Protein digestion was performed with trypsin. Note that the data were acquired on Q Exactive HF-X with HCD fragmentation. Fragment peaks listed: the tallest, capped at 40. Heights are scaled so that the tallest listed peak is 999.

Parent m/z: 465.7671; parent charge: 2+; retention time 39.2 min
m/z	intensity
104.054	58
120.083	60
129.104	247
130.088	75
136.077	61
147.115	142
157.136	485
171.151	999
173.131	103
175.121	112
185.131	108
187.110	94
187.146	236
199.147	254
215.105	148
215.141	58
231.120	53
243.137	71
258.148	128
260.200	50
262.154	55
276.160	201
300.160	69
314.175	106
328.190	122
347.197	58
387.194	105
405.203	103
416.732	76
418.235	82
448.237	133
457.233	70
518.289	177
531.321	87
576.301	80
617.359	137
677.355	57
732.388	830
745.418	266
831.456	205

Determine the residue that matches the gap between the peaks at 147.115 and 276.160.
Taking the difference yields 129.045, in agreement with glutamate (E), residue mass 129.043.

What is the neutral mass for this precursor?
Applying (m/z − 1.00728) × 2 yields 929.520 Da.

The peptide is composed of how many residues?
Residue count: 8.

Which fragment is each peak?
y1 +K at 147.115; y2 +E at 276.160; y3 +E at 405.203; y4 +L at 518.289; y5 +V at 617.359; y6 +D at 732.388; y7 +V at 831.456; b2 +VV at 199.147; b3 +D at 314.175; y1-H2O at 129.104; y1-NH3 at 130.088; y2-H2O at 258.148; y3-H2O at 387.194; a2 at 171.151; int(VD-CO) at 187.110; int(VD) at 215.105; int(LE-CO) at 215.141; int(LE) at 243.137; int(DVL) at 328.190; int(DVLE) at 457.233

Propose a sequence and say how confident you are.
VVDVLEEK
How sure: 0.99
Looks chimeric with: AIDVIAAEK, 2+, precursor 465.28. Ions: b2 at 185.131; b3 at 300.160; y3 at 347.197; y4 at 418.235; y5 at 531.321; y7 at 745.418